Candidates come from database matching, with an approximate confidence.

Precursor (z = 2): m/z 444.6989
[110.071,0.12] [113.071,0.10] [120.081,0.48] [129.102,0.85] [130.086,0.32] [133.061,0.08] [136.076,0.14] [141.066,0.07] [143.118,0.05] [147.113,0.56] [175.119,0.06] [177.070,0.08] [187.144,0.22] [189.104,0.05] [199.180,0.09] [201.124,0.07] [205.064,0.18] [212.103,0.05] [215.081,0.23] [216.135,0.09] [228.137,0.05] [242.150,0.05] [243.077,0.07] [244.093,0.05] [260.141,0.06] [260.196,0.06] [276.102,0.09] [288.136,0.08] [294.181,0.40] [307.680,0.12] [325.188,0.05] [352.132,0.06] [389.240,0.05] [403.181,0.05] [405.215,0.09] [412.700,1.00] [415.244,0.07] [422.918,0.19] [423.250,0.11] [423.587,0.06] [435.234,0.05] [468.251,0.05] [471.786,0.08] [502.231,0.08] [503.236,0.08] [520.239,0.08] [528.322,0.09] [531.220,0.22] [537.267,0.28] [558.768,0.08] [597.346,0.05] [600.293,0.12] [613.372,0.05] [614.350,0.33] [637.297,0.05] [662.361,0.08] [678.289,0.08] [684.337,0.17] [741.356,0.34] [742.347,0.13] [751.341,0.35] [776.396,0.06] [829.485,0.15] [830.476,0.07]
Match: M(+15.99)GFNEFK (99%)
Modifications: oxidation on M1; Theoretical neutral mass: 887.3847 Da; Precursor error: -1.7 ppm; Cleavages seen: 5 of 6; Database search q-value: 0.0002; Observed mass: 887.383 Da; Residues the ladder does not order: N4-E5
Fragment annotation: 120.081 (immonium F); 129.102 (y1-H2O); 130.086 (y1-NH3); 141.066 (b2-CH4SO); 147.113 (y1); 177.070 (a2); 205.064 (b2); 288.136 (b3-CH4SO); 294.181 (y2); 352.132 (b3); 405.215 (y3-H2O); 412.700 (prec-CH4SO++); 520.239 (y4-NH3); 531.220 (b5-CH4SO); 537.267 (y4); 678.289 (b6-CH4SO); 684.337 (y5); 741.356 (y6)

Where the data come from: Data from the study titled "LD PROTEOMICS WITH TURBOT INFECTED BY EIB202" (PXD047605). The sample material stems from Scophthalmus maximus. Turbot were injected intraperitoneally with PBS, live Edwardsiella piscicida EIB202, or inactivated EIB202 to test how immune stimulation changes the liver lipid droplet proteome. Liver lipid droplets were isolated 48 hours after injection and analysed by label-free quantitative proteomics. The digest was prepared with trypsin. The spectra come from Q Exactive HF, and fragmentation was by HCD.